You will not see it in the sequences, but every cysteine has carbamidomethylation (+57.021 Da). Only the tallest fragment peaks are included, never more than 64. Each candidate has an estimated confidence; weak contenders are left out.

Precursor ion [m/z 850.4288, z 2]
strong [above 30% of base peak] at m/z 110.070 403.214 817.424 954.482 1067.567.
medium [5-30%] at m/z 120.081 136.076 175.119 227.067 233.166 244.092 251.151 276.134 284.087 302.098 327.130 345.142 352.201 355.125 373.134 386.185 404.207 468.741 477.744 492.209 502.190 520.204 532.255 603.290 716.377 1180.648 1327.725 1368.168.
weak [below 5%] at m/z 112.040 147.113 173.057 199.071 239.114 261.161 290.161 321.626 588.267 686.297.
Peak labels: 110.070 = imm. H; 120.081 = imm. F; 173.057 = int DG; 175.119 = y1; 227.067 = b2-H2O; 233.166 = int FI-CO; 239.114 = int HT; 244.092 = int DGA; 251.151 = int IH; 261.161 = int FI; 276.134 = int GAF; 284.087 = b3-H2O; 302.098 = b3; 345.142 = a4; 355.125 = b4-H2O; 373.134 = b4; 386.185 = y3-NH3; 403.214 = y3; 468.741 = y8-H2O 2+; 477.744 = y8 2+; 492.209 = a5; 502.190 = b5-H2O; 520.204 = b5; 532.255 = y4; 603.290 = y5; 716.377 = y6; 817.424 = y7; 954.482 = y8; 1067.567 = y9; 1180.648 = y10; 1327.725 = y11
Assignment: EDGAFIIHTLAEPMR (0.99)
PTMs: none | Monoisotopic mass: 1698.8399 Da | Matched intensity: 91% | Bonds covered: 11 of 14 | Measured neutral mass: 1698.843 Da

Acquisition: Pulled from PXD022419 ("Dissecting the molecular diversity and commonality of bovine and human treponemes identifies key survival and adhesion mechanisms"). Experimental condition: organism: Treponema pedis; material: cell pellet. Cleavage enzyme: trypsin. The data come from Q Exactive.